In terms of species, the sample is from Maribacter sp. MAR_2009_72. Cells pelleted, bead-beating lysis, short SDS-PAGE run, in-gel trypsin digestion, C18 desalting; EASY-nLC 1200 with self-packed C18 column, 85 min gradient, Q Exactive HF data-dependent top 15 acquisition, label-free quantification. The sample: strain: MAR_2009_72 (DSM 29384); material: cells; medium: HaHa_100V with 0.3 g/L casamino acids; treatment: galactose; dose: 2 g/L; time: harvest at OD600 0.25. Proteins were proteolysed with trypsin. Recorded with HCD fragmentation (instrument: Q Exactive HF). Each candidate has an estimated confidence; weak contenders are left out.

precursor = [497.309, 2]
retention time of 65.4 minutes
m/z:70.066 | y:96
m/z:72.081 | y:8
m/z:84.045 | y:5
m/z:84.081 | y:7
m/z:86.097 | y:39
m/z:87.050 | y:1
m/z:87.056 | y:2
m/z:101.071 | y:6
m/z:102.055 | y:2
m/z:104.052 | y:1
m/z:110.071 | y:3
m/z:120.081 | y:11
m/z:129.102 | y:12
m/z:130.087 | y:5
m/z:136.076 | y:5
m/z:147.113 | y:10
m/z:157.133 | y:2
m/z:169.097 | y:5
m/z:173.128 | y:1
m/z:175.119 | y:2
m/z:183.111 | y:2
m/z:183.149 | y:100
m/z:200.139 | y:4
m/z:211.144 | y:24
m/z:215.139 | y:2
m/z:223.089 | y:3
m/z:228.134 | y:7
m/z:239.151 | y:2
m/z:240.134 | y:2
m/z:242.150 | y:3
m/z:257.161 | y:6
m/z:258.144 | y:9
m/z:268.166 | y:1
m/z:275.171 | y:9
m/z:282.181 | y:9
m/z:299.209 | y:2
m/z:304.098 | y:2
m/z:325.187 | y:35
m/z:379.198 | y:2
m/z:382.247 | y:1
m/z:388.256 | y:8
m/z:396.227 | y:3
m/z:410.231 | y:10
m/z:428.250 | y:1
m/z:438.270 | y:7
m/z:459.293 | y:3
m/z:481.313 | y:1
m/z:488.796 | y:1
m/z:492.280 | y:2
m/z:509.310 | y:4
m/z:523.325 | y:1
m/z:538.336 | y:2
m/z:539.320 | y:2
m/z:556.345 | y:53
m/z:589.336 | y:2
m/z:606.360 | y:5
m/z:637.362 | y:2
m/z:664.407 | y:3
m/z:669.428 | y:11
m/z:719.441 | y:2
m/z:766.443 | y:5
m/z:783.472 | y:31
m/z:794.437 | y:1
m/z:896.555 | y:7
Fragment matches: 147.11 y1 +K | 275.17 y2 +Q | 388.26 y3 +L | 459.29 y4 +A | 556.35 y5 +P | 669.43 y6 +L | 783.47 y7 +N | 896.56 y8 +I | 211.14 b2 +PI | 325.19 b3 +N | 438.27 b4 +L | 606.36 b6 +PA | 719.44 b7 +L | 129.10 y1-H2O | 130.09 y1-NH3 | 257.16 y2-H2O | 258.14 y2-NH3 | 539.32 y5-NH3 | 766.44 y7-NH3 | 589.34 b6-NH3 | 183.15 a2 | 488.80 prec-NH3^2 | 169.10 int PA | 200.14 int IN-CO | 228.13 int IN | 242.15 int LQ | 282.18 int LPA | 396.23 int NLPA | 70.07 P immonium | 84.05 Q-NH3 immonium | 84.08 K-NH3 immonium | 86.10 L/I immonium | 87.06 N immonium | 101.07 Q immonium
Top candidate: PINLPALQK
Reliability: firm, 99%
Could also be: -
Theoretical neutral mass: 992.6019 Da
Specificity: one end was not made by the enzyme
Stretches of unproven order: none